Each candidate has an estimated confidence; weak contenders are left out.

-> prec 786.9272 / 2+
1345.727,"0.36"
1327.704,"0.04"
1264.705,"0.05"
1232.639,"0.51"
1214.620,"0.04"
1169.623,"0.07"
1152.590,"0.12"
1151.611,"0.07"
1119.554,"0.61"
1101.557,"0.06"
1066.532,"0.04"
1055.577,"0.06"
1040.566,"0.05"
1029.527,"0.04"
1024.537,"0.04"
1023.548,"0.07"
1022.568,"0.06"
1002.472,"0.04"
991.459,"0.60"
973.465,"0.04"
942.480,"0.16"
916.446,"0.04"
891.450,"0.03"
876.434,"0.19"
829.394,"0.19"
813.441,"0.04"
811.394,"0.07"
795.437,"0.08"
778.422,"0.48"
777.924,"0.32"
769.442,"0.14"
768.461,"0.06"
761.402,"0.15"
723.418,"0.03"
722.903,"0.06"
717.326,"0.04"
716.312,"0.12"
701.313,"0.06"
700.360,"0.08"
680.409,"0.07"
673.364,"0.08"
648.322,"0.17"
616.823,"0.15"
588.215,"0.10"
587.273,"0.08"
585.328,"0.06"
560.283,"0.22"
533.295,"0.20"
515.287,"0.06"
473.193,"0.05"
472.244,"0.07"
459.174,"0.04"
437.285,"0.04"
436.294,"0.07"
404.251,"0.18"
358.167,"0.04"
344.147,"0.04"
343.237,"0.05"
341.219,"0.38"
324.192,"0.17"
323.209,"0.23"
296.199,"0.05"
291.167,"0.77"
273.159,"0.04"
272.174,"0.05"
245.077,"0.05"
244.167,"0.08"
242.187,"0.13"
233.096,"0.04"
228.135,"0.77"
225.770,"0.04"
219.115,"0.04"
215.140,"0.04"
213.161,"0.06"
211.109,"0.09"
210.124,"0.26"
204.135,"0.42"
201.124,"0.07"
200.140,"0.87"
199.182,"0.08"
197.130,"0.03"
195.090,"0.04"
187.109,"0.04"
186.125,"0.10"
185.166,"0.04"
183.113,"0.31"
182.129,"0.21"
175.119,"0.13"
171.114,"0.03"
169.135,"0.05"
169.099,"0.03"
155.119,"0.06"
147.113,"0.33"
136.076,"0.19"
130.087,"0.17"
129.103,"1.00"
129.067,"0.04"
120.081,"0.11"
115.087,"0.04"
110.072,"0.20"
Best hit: QVILKDDIDEISGK
ID confidence: 99%
Modifications: none
Formula: C68H117N17O25
Error: -0.5 ppm
Cleavages seen: 13 of 13
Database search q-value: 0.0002
Peak identities: y1-H2O = 129.103, y1-NH3 = 130.087, y1 = 147.113, internal IS-H2O = 183.113, internal VI-CO = 185.166, y2-H2O = 186.125, y2-NH3 = 187.109, a2 = 200.140, internal IS = 201.124, y2 = 204.135, b2-H2O = 210.124, b2-NH3 = 211.109, internal VI = 213.161, b2 = 228.135, internal LK = 242.187, internal DE = 245.077, y3-H2O = 273.159, y3 = 291.167, b3-H2O = 323.209, b3-NH3 = 324.192, b3 = 341.219, internal DDI = 344.147, y4 = 404.251, b4-H2O = 436.294, internal DDID = 459.174, internal LKDD = 472.244, internal DIDE = 473.193, y5-H2O = 515.287, y5 = 533.295, y10 2+ = 560.283, y11 2+ = 616.823, y6 = 648.322, y12 2+ = 673.364, y13 2+ = 722.903, y7 = 761.402, p-H2O 2+ = 777.924, p-NH3 2+ = 778.422, y8 = 876.434, y9 = 991.459, b9-NH3 = 1023.548, b9 = 1040.566, y10 = 1119.554, b10-NH3 = 1152.590, y11-H2O = 1214.620, y11 = 1232.639, y12-H2O = 1327.704, y12 = 1345.727

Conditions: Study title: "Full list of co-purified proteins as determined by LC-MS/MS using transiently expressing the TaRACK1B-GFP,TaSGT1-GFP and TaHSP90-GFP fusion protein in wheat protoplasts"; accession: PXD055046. Species of origin: Triticum aestivum. GFP-tagged wheat proteins TaRACK1B, TaSGT1 and TaHSP90 were transiently expressed in wheat protoplasts and immunoprecipitated to identify their co-purifying interacting proteins by LC-MS/MS. Each run holds the pull-down of one bait protein. Sample details: material: protoplasts; genotype: transient expression of TaSGT1-GFP; treatment: bait TaSGT1-GFP; time: 16 h after transfection; extract: immunoprecipitation eluate. The protease here was trypsin. Which fragmentation method? HCD.